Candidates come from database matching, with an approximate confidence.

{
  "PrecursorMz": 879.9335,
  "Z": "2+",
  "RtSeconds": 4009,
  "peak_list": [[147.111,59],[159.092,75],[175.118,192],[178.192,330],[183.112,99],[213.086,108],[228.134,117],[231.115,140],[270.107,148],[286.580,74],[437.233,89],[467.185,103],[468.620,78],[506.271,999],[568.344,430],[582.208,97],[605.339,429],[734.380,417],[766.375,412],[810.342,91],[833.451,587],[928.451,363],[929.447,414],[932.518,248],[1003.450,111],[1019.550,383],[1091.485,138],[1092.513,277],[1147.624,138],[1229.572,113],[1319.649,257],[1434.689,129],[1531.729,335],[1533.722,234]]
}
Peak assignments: 175.12 is y1+ | 506.27 is y4+ | 605.34 is y5+ | 734.38 is y6+ | 833.45 is y7+ | 932.52 is y8+ | 1019.55 is y9+ | 1147.62 is y10+ | 1319.65 is y12+ | 1434.69 is y13+ | 1531.73 is y14+ | 766.38 is y14++ | 228.13 is b2+ | 213.09 is internal-PD | 270.11 is internal-PDG
Hits: {"INPDGS[+27.9949]QSVVEVPYAR": "highly likely, 85%"}
Chemical formula: C76H119N21O27
Cleavages seen: 11 of 15
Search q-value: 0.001
From protein: Protein canopy homolog 2 (CNPY2, Q9Y2B0)
Location: 58-73
Observed mass: 1757.852 Da
Order not fixed by the main ion series: I1-N2, G5-S6, P13-A15

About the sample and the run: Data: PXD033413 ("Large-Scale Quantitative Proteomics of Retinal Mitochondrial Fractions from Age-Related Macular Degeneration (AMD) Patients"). organism=Homo sapiens. Sample conditions: material: retinal pigment epithelium, organelle-enriched fraction; clinical group: no AMD (Minnesota Grading System stage 1). Peptides were produced with trypsin as the protease. Instrument for these spectra: Orbitrap Fusion Lumos.